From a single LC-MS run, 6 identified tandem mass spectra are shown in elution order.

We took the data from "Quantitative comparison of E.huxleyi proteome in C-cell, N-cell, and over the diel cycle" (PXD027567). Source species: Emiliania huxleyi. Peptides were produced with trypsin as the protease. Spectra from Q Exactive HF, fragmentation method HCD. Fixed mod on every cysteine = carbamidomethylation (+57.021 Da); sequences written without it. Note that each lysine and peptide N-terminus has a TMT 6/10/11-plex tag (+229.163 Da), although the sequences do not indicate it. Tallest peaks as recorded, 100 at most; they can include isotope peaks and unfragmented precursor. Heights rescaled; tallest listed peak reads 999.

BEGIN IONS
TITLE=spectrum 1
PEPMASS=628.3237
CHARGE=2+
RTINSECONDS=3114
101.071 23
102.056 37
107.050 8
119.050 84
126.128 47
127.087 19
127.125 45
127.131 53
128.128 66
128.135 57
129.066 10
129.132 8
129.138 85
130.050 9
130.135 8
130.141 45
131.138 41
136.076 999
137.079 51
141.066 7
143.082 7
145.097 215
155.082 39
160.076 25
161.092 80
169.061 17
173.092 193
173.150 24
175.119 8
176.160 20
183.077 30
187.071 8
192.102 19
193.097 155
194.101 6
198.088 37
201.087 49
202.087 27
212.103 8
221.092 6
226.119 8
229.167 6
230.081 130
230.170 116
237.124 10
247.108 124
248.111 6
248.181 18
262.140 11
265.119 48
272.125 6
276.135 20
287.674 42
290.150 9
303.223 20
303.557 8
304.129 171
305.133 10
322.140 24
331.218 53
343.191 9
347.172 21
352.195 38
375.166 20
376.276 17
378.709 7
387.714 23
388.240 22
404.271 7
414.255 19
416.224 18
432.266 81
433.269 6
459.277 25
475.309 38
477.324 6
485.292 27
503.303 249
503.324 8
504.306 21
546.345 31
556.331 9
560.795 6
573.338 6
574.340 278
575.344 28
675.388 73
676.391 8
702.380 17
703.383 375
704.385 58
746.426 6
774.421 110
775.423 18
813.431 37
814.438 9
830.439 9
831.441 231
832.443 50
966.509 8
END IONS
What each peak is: 161.092 y2, 262.140 y3, 331.218 b1, 432.266 b2, 503.303 b3, 574.340 b4, 703.383 b5, 774.421 b6, 831.441 b7, 143.082 y2-H2O, 414.255 b2-H2O, 485.292 b3-H2O, 556.331 b4-H2O, 813.431 b7-H2O, 303.223 a1, 404.271 a2, 475.309 a3, 546.345 a4, 675.388 a5, 746.426 a6, 101.071 internal AG-CO, 129.066 internal AG, 145.097 internal TA-CO, 155.082 internal TA-H2O, 173.092 internal TA, 183.077 internal AE-H2O, 193.097 internal GY-CO, 201.087 internal AE, 221.092 internal GY, 237.124 internal YT-CO, 247.108 internal YT-H2O, 265.119 internal YT, 272.125 internal AAE, 304.129 internal GYT-H2O, 322.140 internal GYT, 102.056 imm. E, 136.076 imm. Y, 230.170 cleaved tag, 126.128 tag reporter, 127.125 tag reporter, 127.131 tag reporter, 128.128 tag reporter, 128.135 tag reporter, 129.132 tag reporter, 129.138 tag reporter, 130.135 tag reporter, 130.141 tag reporter, 131.138 tag reporter, 137.079 imm. Y iso1, 194.101 internal GY-CO iso1, 248.111 internal YT-H2O iso1, 305.133 internal GYT-H2O iso1, 433.269 b2 iso1, 504.306 b3 iso1, 575.344 b4 iso1, 676.391 a5 iso1, 704.385 b5 iso1, 775.423 b6 iso1, 814.438 b7-H2O iso1, 832.443 b7 iso1
Sequence: TTAAEAGYTAA
ID confidence: near certain, 99%
Modified residues: only the fixed ones
Matched intensity: 85%

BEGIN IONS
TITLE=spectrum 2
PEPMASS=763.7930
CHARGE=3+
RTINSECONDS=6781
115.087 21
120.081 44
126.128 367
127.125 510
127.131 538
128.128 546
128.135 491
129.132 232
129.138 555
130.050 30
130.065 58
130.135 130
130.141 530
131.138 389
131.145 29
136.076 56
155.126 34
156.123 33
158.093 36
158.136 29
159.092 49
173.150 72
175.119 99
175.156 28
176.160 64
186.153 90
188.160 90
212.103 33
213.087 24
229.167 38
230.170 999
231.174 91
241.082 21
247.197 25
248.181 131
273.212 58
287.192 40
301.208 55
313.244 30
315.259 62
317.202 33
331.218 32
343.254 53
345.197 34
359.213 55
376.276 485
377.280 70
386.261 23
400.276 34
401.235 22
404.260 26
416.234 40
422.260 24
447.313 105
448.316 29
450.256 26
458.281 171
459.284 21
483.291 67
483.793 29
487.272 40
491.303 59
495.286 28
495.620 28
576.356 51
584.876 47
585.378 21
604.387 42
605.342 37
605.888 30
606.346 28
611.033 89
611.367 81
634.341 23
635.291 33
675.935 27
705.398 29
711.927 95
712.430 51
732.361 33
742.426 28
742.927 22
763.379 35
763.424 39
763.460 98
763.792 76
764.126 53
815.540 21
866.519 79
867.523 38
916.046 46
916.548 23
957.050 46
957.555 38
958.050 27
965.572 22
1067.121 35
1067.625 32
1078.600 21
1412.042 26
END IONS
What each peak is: 376.276 y1, 491.303 y2, 604.387 y3, 866.519 y5, 1078.600 y7, 916.046 y12++, 611.033 y12+++, 343.254 b1, 458.281 b2, 815.540 b3, 605.888 b7++, 711.927 b9++, 957.050 b13++, 315.259 a1, 763.460 precursor+++, 136.076 imm. Y, 230.170 cleaved tag, 126.128 tag reporter, 127.125 tag reporter, 127.131 tag reporter, 128.128 tag reporter, 128.135 tag reporter, 129.132 tag reporter, 129.138 tag reporter, 130.135 tag reporter, 130.141 tag reporter, 131.138 tag reporter, 131.145 tag reporter, 231.174 cleaved tag iso1, 377.280 y1 iso1, 459.284 b2 iso1, 611.367 y12+++ iso1, 712.430 b9++ iso1, 763.792 precursor+++ iso1, 764.126 precursor+++ iso2, 867.523 y5 iso1, 916.548 y12++ iso1, 957.555 b13++ iso1, 958.050 b13++ iso2
Sequence: IDKPAARPDYVIDK selected as M+1
ID confidence: near certain, 99%
Modified residues: only the fixed ones
Matched intensity: 75%

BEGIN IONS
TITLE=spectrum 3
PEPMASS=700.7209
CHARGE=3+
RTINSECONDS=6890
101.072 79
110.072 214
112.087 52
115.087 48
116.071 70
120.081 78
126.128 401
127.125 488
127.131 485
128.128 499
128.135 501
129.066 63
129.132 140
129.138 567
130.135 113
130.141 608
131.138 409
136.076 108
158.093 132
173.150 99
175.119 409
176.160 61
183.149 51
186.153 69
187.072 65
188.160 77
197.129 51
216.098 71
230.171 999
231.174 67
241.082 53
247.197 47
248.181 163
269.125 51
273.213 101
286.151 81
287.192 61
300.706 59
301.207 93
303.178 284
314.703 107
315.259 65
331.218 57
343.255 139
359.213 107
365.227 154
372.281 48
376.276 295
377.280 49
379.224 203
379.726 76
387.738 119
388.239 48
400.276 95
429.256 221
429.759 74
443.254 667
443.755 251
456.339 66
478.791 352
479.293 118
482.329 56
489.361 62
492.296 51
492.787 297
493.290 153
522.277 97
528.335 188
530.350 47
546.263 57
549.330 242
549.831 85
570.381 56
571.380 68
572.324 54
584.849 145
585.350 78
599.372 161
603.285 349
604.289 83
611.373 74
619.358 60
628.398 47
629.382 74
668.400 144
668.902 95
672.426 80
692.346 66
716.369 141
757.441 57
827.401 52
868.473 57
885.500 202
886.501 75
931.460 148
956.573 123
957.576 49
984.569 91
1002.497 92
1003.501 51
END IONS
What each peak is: 175.119 y1, 303.178 y2, 546.263 y5, 603.285 y6, 716.369 y7, 931.460 y9, 1002.497 y10, 628.398 b3, 314.703 b3++, 757.441 b4, 379.224 b4++, 885.500 b5, 443.254 b5++, 984.569 b6, 492.787 b6++, 549.330 b7++, 584.849 b8++, 158.093 y1-NH3, 286.151 y2-NH3, 827.401 y8-NH3, 482.329 b2-NH3, 611.373 b3-NH3, 868.473 b5-NH3, 619.358 b9-H2O++, 956.573 a6, 101.072 imm. Q, 112.087 imm. R-NH3, 230.171 cleaved tag, 126.128 tag reporter, 127.125 tag reporter, 127.131 tag reporter, 128.128 tag reporter, 128.135 tag reporter, 129.132 tag reporter, 129.138 tag reporter, 130.135 tag reporter, 130.141 tag reporter, 131.138 tag reporter, 231.174 cleaved tag iso1, 379.726 b4++ iso1, 443.755 b5++ iso1, 493.290 b6++ iso1, 549.831 b7++ iso1, 585.350 b8++ iso1, 604.289 y6 iso1, 886.501 b5 iso1, 957.576 a6 iso1, 1003.501 y10 iso1
Sequence: RLEEQVLASQLGGGEQR selected as M+1
ID confidence: near certain, 99%
Modified residues: only the fixed ones
Matched intensity: 68%

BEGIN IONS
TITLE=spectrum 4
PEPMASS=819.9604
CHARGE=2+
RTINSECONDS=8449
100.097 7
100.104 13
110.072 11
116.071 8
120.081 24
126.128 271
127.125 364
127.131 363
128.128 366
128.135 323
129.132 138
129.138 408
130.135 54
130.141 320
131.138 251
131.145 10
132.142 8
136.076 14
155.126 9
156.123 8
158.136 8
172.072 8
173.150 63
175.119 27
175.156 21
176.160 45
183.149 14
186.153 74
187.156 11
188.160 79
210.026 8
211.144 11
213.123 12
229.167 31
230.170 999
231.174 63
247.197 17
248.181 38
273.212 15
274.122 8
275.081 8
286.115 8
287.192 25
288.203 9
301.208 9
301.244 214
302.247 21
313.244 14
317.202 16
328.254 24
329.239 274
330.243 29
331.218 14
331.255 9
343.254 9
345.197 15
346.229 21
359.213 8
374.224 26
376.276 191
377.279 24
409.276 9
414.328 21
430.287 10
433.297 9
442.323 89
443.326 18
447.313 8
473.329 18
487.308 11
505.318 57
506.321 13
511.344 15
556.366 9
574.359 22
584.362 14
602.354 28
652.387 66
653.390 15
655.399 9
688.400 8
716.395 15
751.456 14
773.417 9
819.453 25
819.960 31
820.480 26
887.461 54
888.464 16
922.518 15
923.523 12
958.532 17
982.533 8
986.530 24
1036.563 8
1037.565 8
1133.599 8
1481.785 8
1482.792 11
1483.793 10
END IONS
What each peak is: 376.276 y1, 505.318 y2, 652.387 y3, 751.456 y4, 922.518 y6, 1036.563 y7, 329.239 b1, 442.323 b2, 602.354 b3, 716.395 b4, 773.417 b5, 887.461 b6, 986.530 b7, 1133.599 b8, 487.308 y2-H2O, 301.244 a1, 414.328 a2, 574.359 a3, 688.400 a4, 958.532 a7, 819.453 precursor++, 286.115 internal NGN, 120.081 imm. F, 230.170 cleaved tag, 126.128 tag reporter, 127.125 tag reporter, 127.131 tag reporter, 128.128 tag reporter, 128.135 tag reporter, 129.132 tag reporter, 129.138 tag reporter, 130.135 tag reporter, 130.141 tag reporter, 131.138 tag reporter, 131.145 tag reporter, 132.142 tag reporter iso1, 231.174 cleaved tag iso1, 302.247 a1 iso1, 330.243 b1 iso1, 377.279 y1 iso1, 443.326 b2 iso1, 506.321 y2 iso1, 653.390 y3 iso1, 819.960 precursor++ iso1, 888.464 b6 iso1, 923.523 y6 iso1, 1037.565 y7 iso1
Sequence: VLCNGNVFEK selected as M+1
ID confidence: near certain, 99%
Modified residues: only the fixed ones
Matched intensity: 85%

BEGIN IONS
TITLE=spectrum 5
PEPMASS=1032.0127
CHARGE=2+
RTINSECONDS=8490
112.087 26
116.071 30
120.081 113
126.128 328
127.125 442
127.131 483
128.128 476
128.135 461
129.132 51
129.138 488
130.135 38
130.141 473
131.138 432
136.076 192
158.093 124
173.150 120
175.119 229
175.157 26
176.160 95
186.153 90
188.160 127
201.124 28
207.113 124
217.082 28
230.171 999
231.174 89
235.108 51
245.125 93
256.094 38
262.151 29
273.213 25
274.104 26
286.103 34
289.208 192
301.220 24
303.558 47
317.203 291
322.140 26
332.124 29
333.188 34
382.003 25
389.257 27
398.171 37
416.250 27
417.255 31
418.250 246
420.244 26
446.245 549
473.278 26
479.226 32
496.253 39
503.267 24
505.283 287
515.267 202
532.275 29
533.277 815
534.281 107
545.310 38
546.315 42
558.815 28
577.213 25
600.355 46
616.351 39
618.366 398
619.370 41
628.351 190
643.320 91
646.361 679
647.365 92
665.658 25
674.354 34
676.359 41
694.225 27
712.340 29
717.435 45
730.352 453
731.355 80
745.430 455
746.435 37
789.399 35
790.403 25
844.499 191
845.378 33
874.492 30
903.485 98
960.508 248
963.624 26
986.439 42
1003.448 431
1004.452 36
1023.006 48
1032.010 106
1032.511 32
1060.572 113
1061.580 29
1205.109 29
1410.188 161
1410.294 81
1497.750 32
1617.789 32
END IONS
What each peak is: 175.119 y1, 262.151 y2, 333.188 y3, 496.253 y4, 643.320 y5, 730.352 y6, 845.378 y7, 1003.448 y9, 1617.789 y15, 317.203 b1, 446.245 b2, 533.277 b3, 646.361 b4, 745.430 b5, 844.499 b6, 1060.572 b8, 158.093 y1-NH3, 245.125 y2-NH3, 479.226 y4-NH3, 712.340 y6-H2O, 515.267 b3-H2O, 628.351 b4-H2O, 289.208 a1, 418.250 a2, 505.283 a3, 618.366 a4, 717.435 a5, 1023.006 precursor-H2O++, 1032.010 precursor++, 201.124 internal SI, 207.113 internal SF-CO, 217.082 internal ES, 235.108 internal SF, 256.094 internal TDG-H2O, 274.104 internal TDG, 322.140 internal YAS, 398.171 internal SFY, 112.087 imm. R-NH3, 120.081 imm. F, 136.076 imm. Y, 230.171 cleaved tag, 126.128 tag reporter, 127.125 tag reporter, 127.131 tag reporter, 128.128 tag reporter, 128.135 tag reporter, 129.132 tag reporter, 129.138 tag reporter, 130.135 tag reporter, 130.141 tag reporter, 131.138 tag reporter, 231.174 cleaved tag iso1, 534.281 b3 iso1, 619.370 a4 iso1, 647.365 b4 iso1, 731.355 y6 iso1, 746.435 b5 iso1, 1004.452 y9 iso1, 1032.511 precursor++ iso1, 1061.580 b8 iso1
Sequence: SESIVVTDGTDSFYASR
ID confidence: near certain, 99%
Modified residues: only the fixed ones
Matched intensity: 86%

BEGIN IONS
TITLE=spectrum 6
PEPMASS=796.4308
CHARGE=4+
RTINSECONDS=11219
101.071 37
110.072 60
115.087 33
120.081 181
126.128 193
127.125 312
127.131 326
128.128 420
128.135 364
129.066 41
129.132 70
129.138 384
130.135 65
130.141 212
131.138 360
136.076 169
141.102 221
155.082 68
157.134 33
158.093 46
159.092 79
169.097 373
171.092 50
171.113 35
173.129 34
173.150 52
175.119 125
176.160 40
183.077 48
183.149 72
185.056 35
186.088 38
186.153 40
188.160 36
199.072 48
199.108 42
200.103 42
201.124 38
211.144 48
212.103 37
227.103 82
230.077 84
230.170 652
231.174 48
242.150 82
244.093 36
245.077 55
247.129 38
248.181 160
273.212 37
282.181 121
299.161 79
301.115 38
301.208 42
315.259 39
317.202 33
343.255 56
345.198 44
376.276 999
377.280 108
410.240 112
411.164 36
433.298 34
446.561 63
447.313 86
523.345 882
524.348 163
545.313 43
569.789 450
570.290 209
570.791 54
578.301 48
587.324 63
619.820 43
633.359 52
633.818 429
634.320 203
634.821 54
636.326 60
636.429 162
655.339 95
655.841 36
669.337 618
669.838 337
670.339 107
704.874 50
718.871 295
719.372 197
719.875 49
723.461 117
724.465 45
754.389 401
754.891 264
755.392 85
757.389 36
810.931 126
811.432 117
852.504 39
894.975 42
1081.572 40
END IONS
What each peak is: 376.276 y1, 523.345 y2, 636.429 y3, 723.461 y4, 852.504 y5, 1081.572 y8, 569.789 b9++, 633.818 b10++, 669.337 b11++, 718.871 b12++, 754.389 b13++, 810.931 b14++, 894.975 b16++, 242.150 b3-NH3++, 129.066 internal AG, 141.102 internal PA-CO, 169.097 internal PA, 171.113 internal AV, 173.129 internal SL-CO, 183.149 internal LP-CO, 186.088 internal AGG, 200.103 internal QA, 201.124 internal SL, 211.144 internal LP, 230.077 internal GGD, 244.093 internal DQ, 245.077 internal DE, 282.181 internal ALP, 301.115 internal AGGD, 410.240 internal PALQ, 101.071 imm. Q, 120.081 imm. F, 136.076 imm. Y, 230.170 cleaved tag, 126.128 tag reporter, 127.125 tag reporter, 127.131 tag reporter, 128.128 tag reporter, 128.135 tag reporter, 129.132 tag reporter, 129.138 tag reporter, 130.135 tag reporter, 130.141 tag reporter, 131.138 tag reporter, 231.174 cleaved tag iso1, 377.280 y1 iso1, 524.348 y2 iso1, 570.290 b9++ iso1, 570.791 b9++ iso2, 634.320 b10++ iso1, 634.821 b10++ iso2, 669.838 b11++ iso1, 670.339 b11++ iso2, 719.372 b12++ iso1, 719.875 b12++ iso2, 724.465 y4 iso1, 754.891 b13++ iso1, 755.392 b13++ iso2, 811.432 b14++ iso1
Sequence: GRGTTTGYDQAVALPALQAGGDESLFK selected as M+1
ID confidence: near certain, 99%
Modified residues: only the fixed ones
Matched intensity: 84%